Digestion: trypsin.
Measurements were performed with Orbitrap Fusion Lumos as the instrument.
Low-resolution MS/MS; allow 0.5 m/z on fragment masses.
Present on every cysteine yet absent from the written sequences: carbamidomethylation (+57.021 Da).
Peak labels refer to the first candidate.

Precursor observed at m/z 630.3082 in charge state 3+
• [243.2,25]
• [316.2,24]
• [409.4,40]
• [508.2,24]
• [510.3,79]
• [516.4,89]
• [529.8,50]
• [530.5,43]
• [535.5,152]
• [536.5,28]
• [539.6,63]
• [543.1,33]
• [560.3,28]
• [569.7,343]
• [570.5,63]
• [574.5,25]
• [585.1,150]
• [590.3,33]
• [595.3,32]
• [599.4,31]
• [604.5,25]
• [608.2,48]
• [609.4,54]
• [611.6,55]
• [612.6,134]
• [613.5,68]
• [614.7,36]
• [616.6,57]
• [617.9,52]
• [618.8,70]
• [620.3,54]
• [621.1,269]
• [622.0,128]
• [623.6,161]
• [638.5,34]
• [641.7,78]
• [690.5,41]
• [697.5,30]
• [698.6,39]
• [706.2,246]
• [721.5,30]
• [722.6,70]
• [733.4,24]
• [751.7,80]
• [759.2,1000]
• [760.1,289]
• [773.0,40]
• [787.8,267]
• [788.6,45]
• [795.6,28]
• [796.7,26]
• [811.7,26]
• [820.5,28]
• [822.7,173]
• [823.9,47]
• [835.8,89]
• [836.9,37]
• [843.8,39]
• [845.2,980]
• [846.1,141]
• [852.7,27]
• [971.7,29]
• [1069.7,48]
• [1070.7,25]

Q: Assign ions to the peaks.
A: y7 759.2, y10(2+) 535.5, y11(2+) 585.1, y13(2+) 706.2, y14(2+) 787.8, y15(2+) 845.2, b3 316.2, b5 608.2, b6 721.5, b7 820.5, b5-H2O 590.3, y7+i 760.1

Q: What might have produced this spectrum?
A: SLDYELVPVNM[Oxidation]AAGEHK
Certainty: near certain, 98%

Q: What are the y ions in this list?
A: y7, y10, y11, y13, y14 and y15.

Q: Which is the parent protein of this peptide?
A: glutathione transferase (SELMODRAFT_184606, D8T1M3), residues 25 to 41.

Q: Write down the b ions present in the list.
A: b3, b5, b6 and b7.